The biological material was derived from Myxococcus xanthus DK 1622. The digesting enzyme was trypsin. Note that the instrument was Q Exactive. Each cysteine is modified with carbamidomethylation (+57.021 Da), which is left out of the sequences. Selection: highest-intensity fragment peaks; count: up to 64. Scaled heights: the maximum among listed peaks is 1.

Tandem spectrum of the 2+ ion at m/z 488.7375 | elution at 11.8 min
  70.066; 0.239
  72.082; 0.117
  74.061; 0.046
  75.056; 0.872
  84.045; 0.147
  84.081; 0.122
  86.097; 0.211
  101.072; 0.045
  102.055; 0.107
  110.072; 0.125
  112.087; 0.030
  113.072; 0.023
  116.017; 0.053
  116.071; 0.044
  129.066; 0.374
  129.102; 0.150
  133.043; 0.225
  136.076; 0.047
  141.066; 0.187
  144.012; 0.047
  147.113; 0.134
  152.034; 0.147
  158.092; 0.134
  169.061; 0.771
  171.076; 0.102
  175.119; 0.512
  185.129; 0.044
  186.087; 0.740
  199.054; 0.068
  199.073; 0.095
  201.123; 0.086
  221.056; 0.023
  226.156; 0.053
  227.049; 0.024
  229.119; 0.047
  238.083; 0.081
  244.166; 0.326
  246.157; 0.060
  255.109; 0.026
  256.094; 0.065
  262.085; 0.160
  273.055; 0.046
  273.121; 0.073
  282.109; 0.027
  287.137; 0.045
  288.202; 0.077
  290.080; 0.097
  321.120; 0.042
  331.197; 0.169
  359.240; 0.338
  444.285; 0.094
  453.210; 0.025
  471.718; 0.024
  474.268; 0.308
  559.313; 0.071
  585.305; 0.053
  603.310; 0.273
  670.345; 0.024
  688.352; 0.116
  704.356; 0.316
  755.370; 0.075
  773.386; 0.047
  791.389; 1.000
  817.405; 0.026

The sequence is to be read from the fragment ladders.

The precursor is at m/z 488.7375, its charge is 2+, and its neutral mass is 975.460 Da.

Series: y; read from: C-terminus; start: water plus a proton (19.018):
y1 175.119: +156.101 = R
y2 288.202: +113.083 = L/I
y3 359.240: +71.038 = A
y4 474.268: +115.028 = D
y5 603.310: +129.042 = E
y6 704.356: +101.046 = T
y7 791.389: +87.033 = S
From: last y ion; to: whole peptide (MH+); difference: 185.08 = a gap, perhaps A + N, or G + Q

We read the b series from the N-terminus, starting from a proton (1.007):
b2 186.087: +185.080 = a gap, perhaps A + N, or G + Q
b3 273.121: +87.034 = S

Reading, N- to C-terminus: [185.080]STEDALR (unresolved stretches are given as masses). Any L could be I.

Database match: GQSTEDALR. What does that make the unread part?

185.080 Da is GQ, whose residues add up to 185.080.
Total: 975.462 Da calculated, 975.460 Da from the precursor.

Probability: 99%
Explained peaks: 74.061 = T immonium | 84.045 = E-H2O immonium | 86.097 = L/I immonium | 101.072 = Q immonium | 102.055 = E immonium | 112.087 = R-NH3 immonium | 158.092 = a2 | 169.061 = b2-NH3 | 175.119 = y1 | 185.129 = int AL | 186.087 = b2 | 255.109 = b3-H2O | 256.094 = b3-NH3 | 273.121 = b3 | 288.202 = y2 | 359.240 = y3 | 474.268 = y4 | 603.310 = y5 | 704.356 = y6 | 773.386 = y7-H2O | 791.389 = y7